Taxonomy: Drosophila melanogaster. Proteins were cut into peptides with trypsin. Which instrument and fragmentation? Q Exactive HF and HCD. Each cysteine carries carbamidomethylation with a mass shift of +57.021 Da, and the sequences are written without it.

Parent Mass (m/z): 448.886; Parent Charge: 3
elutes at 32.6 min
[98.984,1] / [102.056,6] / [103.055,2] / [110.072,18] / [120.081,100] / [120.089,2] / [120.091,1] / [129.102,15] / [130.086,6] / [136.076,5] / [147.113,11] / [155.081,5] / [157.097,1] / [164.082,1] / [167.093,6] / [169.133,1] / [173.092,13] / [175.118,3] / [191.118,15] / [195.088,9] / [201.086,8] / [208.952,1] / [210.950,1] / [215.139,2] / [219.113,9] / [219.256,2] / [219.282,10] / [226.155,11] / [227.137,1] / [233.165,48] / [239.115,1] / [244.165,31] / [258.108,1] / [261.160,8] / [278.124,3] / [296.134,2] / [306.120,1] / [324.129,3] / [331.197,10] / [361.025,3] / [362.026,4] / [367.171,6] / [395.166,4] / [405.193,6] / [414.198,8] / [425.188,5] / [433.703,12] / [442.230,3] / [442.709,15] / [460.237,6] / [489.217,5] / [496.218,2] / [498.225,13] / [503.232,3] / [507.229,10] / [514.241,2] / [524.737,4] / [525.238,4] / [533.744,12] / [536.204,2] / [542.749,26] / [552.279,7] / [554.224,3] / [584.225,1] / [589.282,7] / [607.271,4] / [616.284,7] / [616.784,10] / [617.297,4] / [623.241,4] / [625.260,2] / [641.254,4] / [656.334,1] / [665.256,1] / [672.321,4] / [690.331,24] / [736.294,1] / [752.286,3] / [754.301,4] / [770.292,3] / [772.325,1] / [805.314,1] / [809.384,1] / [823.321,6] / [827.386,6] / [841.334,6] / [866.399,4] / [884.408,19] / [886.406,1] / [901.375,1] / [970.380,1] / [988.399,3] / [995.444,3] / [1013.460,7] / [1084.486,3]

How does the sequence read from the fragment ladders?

The precursor's neutral mass is 1343.636 Da, given m/z 448.886 and charge 3+.

Starting from water plus a proton (19.018), the y series reads from the C-terminus:
y1 147.113: +128.095 = K
y2 244.165: +97.052 = P
y3 331.197: +87.032 = S
y4 460.237: +129.040 = E
y5 589.282: +129.045 = E
y6 690.331: +101.049 = T
y7 827.386: +137.055 = H
y8 884.408: +57.022 = G
y9 1013.460: +129.052 = E
y10 1084.486: +71.026 = A
Between the last y ion and the whole peptide (MH+): 260.16 = a gap that fits F + L/I (order open)

The steps fix (260.16 Da)AEGHTEESPK, where a mass stands for residues that they leave open.

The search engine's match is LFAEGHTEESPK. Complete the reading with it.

LF weighs 260.152, for the gap of 260.16.
Peptide mass: 1343.636 Da (calculated).

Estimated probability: 99%
Identified fragments: {"imm F": 120.08, "a2": 233.17, "y2": 244.17, "y10 2+": 542.75, "y6": 690.33, "y8": 884.41, "imm H": 110.07, "internal FA-CO": 191.12, "y8 2+": 442.71, "y1-H2O": 129.10, "internal AE-CO": 173.09, "y9-H2O 2+": 498.23, "y8-H2O 2+": 433.70, "y10-H2O 2+": 533.74, "y2-H2O": 226.16, "y1": 147.11, "y3": 331.20, "y9 2+": 507.23, "y11 2+ M+1": 616.78, "internal GH": 195.09, "internal FA": 219.11, "y7 2+": 414.20, "b2": 261.16, "internal AE": 201.09, "y5": 589.28, "y11 2+": 616.28, "y9": 1013.46, "y7": 827.39, "internal GH-CO": 167.09, "y4": 460.24, "y7-H2O 2+": 405.19, "y1-NH3": 130.09, "imm E": 102.06, "internal AEGH": 395.17, "y8-H2O": 866.40, "y11-H2O 2+": 607.27, "y6-H2O": 672.32, "internal EGH": 324.13, "internal GHT-H2O": 278.12, "y4-H2O": 442.23, "y10": 1084.49, "y9-H2O": 995.44, "internal GHT": 296.13, "internal HT": 239.12, "internal AEG": 258.11, "y2-NH3": 227.14, "internal EGH-H2O": 306.12, "y3-H2O 2+": 157.10, "y7-H2O": 809.38}